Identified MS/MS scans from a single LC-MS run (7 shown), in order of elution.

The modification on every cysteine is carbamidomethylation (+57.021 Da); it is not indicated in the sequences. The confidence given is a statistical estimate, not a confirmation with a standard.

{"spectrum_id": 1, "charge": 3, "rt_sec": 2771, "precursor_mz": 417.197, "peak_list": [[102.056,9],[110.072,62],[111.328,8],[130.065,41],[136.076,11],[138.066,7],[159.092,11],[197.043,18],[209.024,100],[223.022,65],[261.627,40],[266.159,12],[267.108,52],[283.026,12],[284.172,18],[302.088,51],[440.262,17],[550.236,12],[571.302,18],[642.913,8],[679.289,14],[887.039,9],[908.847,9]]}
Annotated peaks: 284.172 -> y(2); 440.262 -> y(4); 571.302 -> y(5); 267.108 -> b(2); 550.236 -> b(4); 679.289 -> b(5); 266.159 -> y(2)-H2O; 102.056 -> E immonium; 110.072 -> H immonium; 159.092 -> W immonium
Potential peptides:
1. HEPWEMGVHK: 99%

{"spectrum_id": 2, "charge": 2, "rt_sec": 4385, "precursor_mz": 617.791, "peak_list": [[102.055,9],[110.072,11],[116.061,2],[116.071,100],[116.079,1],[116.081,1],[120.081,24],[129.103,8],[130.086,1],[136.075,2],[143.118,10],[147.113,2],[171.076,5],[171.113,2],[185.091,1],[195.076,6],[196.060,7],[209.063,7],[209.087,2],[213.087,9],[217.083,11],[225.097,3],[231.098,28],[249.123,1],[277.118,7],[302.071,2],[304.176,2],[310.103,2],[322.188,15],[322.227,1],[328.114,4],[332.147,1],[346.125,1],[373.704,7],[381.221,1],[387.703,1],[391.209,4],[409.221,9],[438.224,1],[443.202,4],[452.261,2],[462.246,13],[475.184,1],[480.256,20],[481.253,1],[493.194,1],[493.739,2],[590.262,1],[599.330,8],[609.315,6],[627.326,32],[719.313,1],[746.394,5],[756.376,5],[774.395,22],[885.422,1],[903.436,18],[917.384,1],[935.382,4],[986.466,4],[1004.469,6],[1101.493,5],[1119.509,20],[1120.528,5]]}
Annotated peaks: 116.071 -> y(1); 231.098 -> y(2); 332.147 -> y(3); 322.188 -> b(3); 409.221 -> b(4); 480.256 -> b(5); 627.326 -> b(6); 774.395 -> b(7); 387.703 -> b(7)^2; 903.436 -> b(8); 1119.509 -> b(10); 213.087 -> y(2)-H2O; 304.176 -> b(3)-H2O; 391.209 -> b(4)-H2O; 462.246 -> b(5)-H2O; 609.315 -> b(6)-H2O; 756.376 -> b(7)-H2O; 885.422 -> b(8)-H2O; 986.466 -> b(9)-H2O; 493.739 -> b(9)-H2O^2; 1101.493 -> b(10)-H2O; 452.261 -> a(5); 599.330 -> a(6); 217.083 -> TD internal; 225.097 -> HS internal; 249.123 -> FE-CO internal; 277.118 -> FE internal; 328.114 -> ETD-H2O internal; 346.125 -> ETD internal; 443.202 -> HSAF internal; 493.194 -> FETD internal; 102.055 -> E immonium; 110.072 -> H immonium; 120.081 -> F immonium
Potential peptides:
1. ALHSAFFETDP: 99%

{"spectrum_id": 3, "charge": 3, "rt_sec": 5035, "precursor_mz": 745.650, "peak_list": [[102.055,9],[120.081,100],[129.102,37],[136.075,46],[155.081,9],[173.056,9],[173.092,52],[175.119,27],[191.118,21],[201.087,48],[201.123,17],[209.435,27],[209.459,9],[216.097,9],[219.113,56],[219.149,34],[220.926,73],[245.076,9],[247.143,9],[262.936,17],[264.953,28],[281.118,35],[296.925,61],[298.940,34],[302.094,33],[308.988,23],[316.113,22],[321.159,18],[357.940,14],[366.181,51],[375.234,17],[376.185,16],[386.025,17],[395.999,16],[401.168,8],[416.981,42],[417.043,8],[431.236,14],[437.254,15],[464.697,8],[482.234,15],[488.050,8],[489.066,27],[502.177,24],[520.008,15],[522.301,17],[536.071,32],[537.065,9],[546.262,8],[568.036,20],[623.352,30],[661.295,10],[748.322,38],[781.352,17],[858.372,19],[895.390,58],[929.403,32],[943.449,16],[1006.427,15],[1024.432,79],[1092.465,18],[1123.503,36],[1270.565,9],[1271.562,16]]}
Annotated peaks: 175.119 -> y(1); 482.234 -> y(4); 858.372 -> y(7); 929.403 -> y(8); 1092.465 -> y(9); 781.352 -> b(6); 464.697 -> b(7)^2; 102.055 -> E immonium; 120.081 -> F immonium; 136.075 -> Y immonium
Potential peptides:
1. KFNDEFM(ox)SQYADNFGYSR: 90%
Apparently also in the isolation window: FAFVEFSDDQGAR (2+, m/z 744.84): 219.113 -> b(2); 366.181 -> b(3); 431.236 -> y(4); 546.262 -> y(5); 748.322 -> y(7); 895.390 -> y(8); 1024.432 -> y(9); 1123.503 -> y(10); 1270.565 -> y(11)

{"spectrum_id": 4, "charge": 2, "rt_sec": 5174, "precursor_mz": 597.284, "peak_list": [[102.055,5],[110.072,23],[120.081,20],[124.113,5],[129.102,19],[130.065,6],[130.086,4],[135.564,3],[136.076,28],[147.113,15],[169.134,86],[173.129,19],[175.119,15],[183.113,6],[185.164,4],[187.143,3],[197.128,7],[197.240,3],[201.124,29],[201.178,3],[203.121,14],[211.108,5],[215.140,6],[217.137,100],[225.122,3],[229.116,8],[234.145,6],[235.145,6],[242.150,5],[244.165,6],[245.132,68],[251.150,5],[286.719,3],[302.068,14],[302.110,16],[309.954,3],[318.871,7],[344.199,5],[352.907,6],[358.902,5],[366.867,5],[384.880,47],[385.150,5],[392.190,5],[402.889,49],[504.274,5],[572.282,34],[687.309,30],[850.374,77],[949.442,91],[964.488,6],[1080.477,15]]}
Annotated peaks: 175.119 -> y(1); 572.282 -> y(4); 687.309 -> y(5); 850.374 -> y(6); 949.442 -> y(7); 1080.477 -> y(8); 245.132 -> b(2); 344.199 -> b(3); 392.190 -> y(3)-NH3; 217.137 -> a(2); 120.081 -> F immonium; 136.076 -> Y immonium
Potential peptides:
1. LMVYDYFSR: 99%

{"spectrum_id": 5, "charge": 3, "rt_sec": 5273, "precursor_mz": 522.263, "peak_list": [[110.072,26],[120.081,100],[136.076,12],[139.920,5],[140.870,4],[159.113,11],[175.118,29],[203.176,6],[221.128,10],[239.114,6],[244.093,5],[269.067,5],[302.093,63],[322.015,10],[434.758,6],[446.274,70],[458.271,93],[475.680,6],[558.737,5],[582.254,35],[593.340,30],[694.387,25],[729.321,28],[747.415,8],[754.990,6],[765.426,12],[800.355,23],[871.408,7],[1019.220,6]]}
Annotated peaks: 175.118 -> y(1); 446.274 -> y(4); 593.340 -> y(5); 694.387 -> y(6); 765.426 -> y(7); 239.114 -> b(2); 582.254 -> b(5); 729.321 -> b(6); 800.355 -> b(7); 871.408 -> b(8); 747.415 -> y(7)-H2O; 110.072 -> H immonium; 120.081 -> F immonium
Potential peptides:
1. HTIDDFAATFGITR: 99%

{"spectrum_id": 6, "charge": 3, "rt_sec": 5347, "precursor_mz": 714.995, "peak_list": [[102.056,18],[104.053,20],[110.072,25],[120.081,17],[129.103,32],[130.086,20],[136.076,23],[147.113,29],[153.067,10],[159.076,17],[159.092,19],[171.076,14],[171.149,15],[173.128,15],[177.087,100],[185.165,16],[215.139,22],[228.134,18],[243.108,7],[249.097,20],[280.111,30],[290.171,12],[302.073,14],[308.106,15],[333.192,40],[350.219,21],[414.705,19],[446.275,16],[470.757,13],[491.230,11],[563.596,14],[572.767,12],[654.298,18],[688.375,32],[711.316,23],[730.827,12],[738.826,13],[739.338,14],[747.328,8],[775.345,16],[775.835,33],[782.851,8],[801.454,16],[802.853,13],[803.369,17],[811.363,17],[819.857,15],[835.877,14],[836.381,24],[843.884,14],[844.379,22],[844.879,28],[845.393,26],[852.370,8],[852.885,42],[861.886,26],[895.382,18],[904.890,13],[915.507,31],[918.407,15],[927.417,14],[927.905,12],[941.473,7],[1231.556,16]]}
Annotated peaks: 177.087 -> y(2); 290.171 -> y(3); 836.381 -> y(9); 654.298 -> b(11)^2; 747.328 -> b(13)^2; 782.851 -> b(14)^2; 811.363 -> b(15)^2; 861.886 -> b(16)^2; 927.417 -> b(17)^2; 159.076 -> y(2)-H2O; 249.097 -> b(2)-NH3; 414.705 -> b(7)-NH3^2; 941.473 -> b(8)-NH3; 470.757 -> b(8)-H2O^2; 738.826 -> b(13)-NH3^2; 802.853 -> b(15)-NH3^2; 852.885 -> b(16)-H2O^2; 918.407 -> b(17)-H2O^2; 102.056 -> E immonium; 104.053 -> M immonium; 110.072 -> H immonium
Potential peptides:
1. QHSLLHEIM(ox)SDEGAGTMITG: 90%

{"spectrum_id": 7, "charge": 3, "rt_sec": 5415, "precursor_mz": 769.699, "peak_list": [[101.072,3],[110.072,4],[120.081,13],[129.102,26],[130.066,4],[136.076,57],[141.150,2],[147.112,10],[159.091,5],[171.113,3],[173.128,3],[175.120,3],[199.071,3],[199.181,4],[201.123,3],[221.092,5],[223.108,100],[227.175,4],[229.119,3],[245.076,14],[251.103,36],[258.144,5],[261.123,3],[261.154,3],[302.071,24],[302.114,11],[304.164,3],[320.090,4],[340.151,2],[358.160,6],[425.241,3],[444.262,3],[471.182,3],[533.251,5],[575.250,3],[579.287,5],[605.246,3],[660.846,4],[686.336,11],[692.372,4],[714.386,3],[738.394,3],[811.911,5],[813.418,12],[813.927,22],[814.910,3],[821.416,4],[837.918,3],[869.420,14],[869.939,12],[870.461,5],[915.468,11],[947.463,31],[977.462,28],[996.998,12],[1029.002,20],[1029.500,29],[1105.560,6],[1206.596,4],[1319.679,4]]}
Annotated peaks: 147.112 -> y(1); 533.251 -> y(4); 977.462 -> y(8); 1105.560 -> y(9); 1206.596 -> y(10); 1319.679 -> y(11); 738.394 -> y(13)^2; 811.911 -> y(14)^2; 869.420 -> y(15)^2; 947.463 -> y(17)^2; 1029.002 -> y(18)^2; 686.336 -> y(18)^3; 251.103 -> b(2); 471.182 -> b(4); 129.102 -> y(1)-H2O; 258.144 -> y(2)-H2O; 130.066 -> y(2)-NH3^2; 358.160 -> y(6)-H2O^2; 915.468 -> y(17)-CH4SO^2; 996.998 -> y(18)-CH4SO^2; 223.108 -> a(2); 221.092 -> YG internal; 320.090 -> DM(ox)G internal; 444.262 -> KPFA internal; 101.072 -> Q immonium; 120.081 -> F immonium; 136.076 -> Y immonium; 1029.500 -> y(18)^2 13C
Potential peptides:
1. SYYGVDM(ox)GVLTKPFAEEQEK: 99%

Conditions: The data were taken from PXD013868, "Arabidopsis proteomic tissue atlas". Sample origin: Arabidopsis thaliana. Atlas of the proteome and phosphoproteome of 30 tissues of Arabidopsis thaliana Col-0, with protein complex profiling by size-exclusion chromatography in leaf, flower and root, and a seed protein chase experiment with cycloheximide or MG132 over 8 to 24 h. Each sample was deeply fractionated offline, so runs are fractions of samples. Sample conditions: strain: Columbia-0; genotype: wild type. Digestion protease: trypsin. The mass spectrometer used was Q Exactive HF, with HCD as the fragmentation method.